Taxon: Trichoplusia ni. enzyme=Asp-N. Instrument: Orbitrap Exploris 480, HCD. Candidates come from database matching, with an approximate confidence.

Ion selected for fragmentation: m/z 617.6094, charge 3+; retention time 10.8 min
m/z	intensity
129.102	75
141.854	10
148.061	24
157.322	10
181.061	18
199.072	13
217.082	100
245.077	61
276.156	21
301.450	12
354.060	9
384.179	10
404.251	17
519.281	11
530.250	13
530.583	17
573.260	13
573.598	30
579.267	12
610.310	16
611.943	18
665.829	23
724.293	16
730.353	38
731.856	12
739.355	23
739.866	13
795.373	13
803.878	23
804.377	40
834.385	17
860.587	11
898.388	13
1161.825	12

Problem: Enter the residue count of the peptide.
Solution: It has 15 residues.

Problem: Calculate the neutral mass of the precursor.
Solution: From (m/z − 1.00728) × 3 we get 1849.806 Da.

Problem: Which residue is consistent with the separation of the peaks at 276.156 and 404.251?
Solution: Observed 128.095, residue mass 128.095, matched to lysine (K).

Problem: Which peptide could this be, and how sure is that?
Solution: DEEEEKKEGEEDKKE
Confidence in the match: near certain

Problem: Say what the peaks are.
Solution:
y1 148.061
a2 217.082
b2 245.077
y2 276.156
y3 404.251
y4 519.281
y14³⁺ 579.267
y10²⁺ 610.310
y11-H2O²⁺ 665.829
b12²⁺ 724.293
y12-H2O²⁺ 730.353
y12²⁺ 739.355
y13²⁺ 803.878
y13²⁺ M+1 804.377
y7 834.385